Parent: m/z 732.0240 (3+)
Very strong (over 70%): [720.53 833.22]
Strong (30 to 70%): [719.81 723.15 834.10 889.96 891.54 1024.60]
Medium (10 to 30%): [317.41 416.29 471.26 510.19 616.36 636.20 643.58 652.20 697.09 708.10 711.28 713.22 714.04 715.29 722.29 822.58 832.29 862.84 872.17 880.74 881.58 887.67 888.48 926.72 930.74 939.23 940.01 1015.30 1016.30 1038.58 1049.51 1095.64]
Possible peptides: {"HADFPGSNN(+0.98)GTGFFQTVVGLK": "65%", "HADFPGSN(+0.98)NGTGFFQTVVGLK": "10%"}
Localization is not certain.
Measured neutral mass: 2193.050 Da
Peak assignments (best match):
y3	317.41
y4	416.29
b4	471.26
y6	616.36
b13++	652.20
y17++	862.84
b17++	889.96
y8	891.54
b20++	1024.60
y9	1038.58
y10	1095.64

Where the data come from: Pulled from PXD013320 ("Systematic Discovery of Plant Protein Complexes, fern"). Taxonomy: Ceratopteris richardii. Conditions of this sample: run type: fraction series; material: frond extract; extract: native extract, size exclusion chromatography. The digest was prepared with trypsin. MS instrument: Orbitrap Fusion. Low-resolution MS/MS; allow 0.5 m/z on fragment masses.